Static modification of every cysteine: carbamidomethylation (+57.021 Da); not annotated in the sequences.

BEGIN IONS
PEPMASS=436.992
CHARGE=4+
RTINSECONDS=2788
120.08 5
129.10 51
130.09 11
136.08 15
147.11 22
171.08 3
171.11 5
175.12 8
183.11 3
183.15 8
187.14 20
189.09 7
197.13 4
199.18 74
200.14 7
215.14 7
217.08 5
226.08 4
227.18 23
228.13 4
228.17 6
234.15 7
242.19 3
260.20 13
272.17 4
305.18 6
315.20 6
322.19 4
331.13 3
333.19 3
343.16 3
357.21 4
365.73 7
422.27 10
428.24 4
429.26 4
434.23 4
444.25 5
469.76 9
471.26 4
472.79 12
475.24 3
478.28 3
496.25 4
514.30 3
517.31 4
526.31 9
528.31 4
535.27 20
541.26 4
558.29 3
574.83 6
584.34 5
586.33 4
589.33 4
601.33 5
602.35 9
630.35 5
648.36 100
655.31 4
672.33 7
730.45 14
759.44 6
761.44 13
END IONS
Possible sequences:
1) KVSENNETIKDNILK	high, 99%
Chemical formula: C74H129N21O27 | Calculated monoisotopic mass: 1743.9367 Da | Explained intensity: 36% | Bonds covered: 12 of 14 | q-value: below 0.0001 | From protein: NK-tumor recognition protein (NKTR, P30414) | Location: 1043-1057 | Taxon: Homo sapiens | Neutral mass: 1743.939 Da | Order not fixed by the main ion series: K1-V2, D11-N12
Annotation:
129.10	y1-H2O
147.11	y1
187.14	y3^2+
730.45	y6
260.20	y2
472.79	y8^2+
130.09	y1-NH3
422.27	y7^2+
602.35	y5
365.73	y6^2+
672.33	b6
228.17	b2
315.20	b3
584.34	y5-H2O
444.25	b4
541.26	b5-NH3
655.31	b6-NH3
528.31	y9-H2O^2+
471.26	internal-IKDN
357.21	y6-NH3^2+
343.16	internal-DNI
242.19	y2-H2O
558.29	b5
331.13	internal-SEN

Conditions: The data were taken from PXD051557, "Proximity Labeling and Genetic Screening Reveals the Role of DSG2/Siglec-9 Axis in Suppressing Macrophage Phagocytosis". The sample originates from Homo sapiens. Sample details: strain: A375 melanoma cell line; material: cells; extract: streptavidin enrichment of biotinylated proteins. Digestion protease: trypsin. Mass spectrometer Q Exactive, fragmentation HCD.